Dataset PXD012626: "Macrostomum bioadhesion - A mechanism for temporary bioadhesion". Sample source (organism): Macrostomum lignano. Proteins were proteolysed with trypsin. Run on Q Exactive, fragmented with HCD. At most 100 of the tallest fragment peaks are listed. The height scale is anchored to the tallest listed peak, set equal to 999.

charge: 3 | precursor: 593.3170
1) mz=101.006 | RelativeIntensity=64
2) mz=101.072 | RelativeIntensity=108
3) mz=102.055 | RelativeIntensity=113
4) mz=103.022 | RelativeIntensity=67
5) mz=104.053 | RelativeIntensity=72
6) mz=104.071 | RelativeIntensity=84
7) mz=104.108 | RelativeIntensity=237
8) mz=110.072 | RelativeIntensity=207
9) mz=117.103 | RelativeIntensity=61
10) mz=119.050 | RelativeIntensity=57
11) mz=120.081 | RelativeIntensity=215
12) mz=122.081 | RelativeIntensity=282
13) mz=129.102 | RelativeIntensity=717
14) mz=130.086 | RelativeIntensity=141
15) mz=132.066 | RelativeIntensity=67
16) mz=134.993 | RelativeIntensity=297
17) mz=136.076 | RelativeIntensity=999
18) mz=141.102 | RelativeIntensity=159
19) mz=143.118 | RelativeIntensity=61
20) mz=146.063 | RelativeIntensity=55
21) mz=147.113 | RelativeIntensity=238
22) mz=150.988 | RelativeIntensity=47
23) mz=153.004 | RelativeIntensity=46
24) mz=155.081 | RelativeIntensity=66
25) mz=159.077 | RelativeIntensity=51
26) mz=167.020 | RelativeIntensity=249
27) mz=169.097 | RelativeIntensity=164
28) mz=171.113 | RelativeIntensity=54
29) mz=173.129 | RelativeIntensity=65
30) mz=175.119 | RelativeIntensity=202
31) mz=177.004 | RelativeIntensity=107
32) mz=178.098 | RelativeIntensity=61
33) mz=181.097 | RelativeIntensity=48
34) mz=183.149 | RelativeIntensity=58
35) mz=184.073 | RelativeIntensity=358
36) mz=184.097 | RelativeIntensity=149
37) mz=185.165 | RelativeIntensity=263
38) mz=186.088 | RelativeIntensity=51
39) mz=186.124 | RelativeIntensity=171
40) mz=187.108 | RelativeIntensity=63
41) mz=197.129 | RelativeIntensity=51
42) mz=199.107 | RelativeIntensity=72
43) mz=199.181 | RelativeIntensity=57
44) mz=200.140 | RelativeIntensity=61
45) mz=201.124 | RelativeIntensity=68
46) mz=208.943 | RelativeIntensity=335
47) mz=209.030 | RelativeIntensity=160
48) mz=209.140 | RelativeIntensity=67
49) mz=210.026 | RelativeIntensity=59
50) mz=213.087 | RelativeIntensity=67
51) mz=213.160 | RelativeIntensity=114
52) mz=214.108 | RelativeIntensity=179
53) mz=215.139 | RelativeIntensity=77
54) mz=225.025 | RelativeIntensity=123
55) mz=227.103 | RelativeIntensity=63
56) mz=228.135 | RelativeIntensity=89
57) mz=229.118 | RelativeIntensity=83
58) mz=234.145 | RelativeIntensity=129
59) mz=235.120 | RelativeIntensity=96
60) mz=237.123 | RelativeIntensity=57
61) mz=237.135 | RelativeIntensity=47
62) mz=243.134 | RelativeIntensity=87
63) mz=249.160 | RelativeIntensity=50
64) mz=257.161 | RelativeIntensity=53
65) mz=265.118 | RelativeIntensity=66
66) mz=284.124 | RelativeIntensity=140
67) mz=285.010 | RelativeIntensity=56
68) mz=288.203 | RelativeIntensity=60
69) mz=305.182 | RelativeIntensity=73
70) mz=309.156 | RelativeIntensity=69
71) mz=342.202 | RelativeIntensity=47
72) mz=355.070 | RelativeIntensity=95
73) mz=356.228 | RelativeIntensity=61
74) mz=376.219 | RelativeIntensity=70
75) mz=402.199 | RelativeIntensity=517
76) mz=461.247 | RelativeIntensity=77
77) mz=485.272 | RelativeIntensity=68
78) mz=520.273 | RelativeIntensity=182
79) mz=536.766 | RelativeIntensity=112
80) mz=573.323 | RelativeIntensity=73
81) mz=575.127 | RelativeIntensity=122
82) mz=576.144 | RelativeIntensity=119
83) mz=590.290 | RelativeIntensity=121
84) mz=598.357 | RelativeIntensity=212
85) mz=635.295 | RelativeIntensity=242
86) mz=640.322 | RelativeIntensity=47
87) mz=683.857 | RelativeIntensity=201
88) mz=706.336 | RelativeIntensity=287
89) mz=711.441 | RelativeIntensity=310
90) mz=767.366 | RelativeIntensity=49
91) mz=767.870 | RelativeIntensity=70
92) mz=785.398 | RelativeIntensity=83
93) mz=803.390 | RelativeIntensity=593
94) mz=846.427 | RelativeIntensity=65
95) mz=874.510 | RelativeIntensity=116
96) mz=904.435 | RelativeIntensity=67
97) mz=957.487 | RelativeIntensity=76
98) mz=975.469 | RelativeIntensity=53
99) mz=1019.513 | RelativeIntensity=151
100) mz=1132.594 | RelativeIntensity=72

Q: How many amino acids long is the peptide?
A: It contains 18 residues.

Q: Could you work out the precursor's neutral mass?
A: Neutral mass = 3 × (m/z − 1.00728) = 1776.929 Da.

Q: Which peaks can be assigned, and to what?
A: [(101.072, "a2"), (102.055, "imm(E)"), (120.081, "b3-H2O++"), (129.102, "y1-H2O"), (130.086, "y1-NH3"), (136.076, "imm(Y)"), (147.113, "y1"), (234.145, "y2"), (257.161, "b3"), (284.124, "internal PAD"), (305.182, "y3"), (342.202, "internal VEL"), (356.228, "b4"), (376.219, "y4"), (402.199, "y9++"), (485.272, "b5"), (520.273, "y6"), (598.357, "b6"), (635.295, "y7"), (706.336, "y8"), (711.441, "b7"), (803.390, "y9"), (874.510, "b8"), (904.435, "y10")]

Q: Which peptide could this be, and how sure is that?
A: AGKVELLYTPADGSAASK
How sure: 0.99